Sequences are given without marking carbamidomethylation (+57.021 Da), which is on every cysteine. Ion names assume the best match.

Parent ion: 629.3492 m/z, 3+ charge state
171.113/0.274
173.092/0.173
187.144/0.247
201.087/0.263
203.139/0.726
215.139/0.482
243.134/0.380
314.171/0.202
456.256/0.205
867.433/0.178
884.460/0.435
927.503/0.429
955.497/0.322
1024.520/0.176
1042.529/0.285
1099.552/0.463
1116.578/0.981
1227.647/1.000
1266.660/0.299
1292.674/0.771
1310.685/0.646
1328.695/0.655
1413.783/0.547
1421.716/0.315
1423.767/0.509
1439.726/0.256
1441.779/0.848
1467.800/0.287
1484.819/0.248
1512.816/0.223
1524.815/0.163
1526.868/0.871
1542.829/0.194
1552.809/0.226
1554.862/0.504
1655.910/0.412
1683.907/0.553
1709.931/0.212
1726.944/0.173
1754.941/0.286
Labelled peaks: {"y2 +AL": 203.14, "b2 +AV": 171.11, "b4 +ER": 456.26, "b8": 884.46, "b9 +A": 955.50, "b10 +S": 1042.53, "b11 +G": 1099.55, "b12 +K": 1227.65, "b13 +T": 1328.70, "b14 +L": 1441.78, "b15 +L": 1554.86, "b16 +E": 1683.91, "b17 +A": 1754.94, "y3-H2O": 314.17, "b8-NH3": 867.43, "b10-H2O": 1024.52, "b13-H2O": 1310.69, "b14-H2O": 1423.77, "a9": 927.50, "a14": 1413.78, "a15": 1526.87, "a16": 1655.91, "a17": 1726.94, "int. EA-CO": 173.09, "int. TL-CO": 187.14, "int. EA": 201.09, "int. TL": 215.14, "int. LE": 243.13}
Sequence: AVERKEGNASGKTLLEAL
Confidence: 99%
Other possibilities: -
Modified residues: none
Formula: C80H140N24O28
Monoisotopic mass: 1885.0269 Da
Precursor mass error: -0.6 ppm
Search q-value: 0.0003
Source protein: Elongation factor 1-alpha (eef-1A.1, P53013)
Organism: Caenorhabditis elegans

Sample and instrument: Derived from Caenorhabditis elegans. Sample conditions: strain: syp-4::ha(ie29); gfp::cosa-1(meIs8); genotype: HA-tagged SYP-4, GFP-tagged COSA-1; material: meiotic nuclei from germline; time: young adult (48 hours after L1); medium: peptone-enriched nematode growth medium with E. coli OP50; treatment: bait: anti-HA antibody (SYP-4::HA); extract: anti-HA immunoprecipitation, in-gel digestion. The protein sample was treated with chymotrypsin for digestion.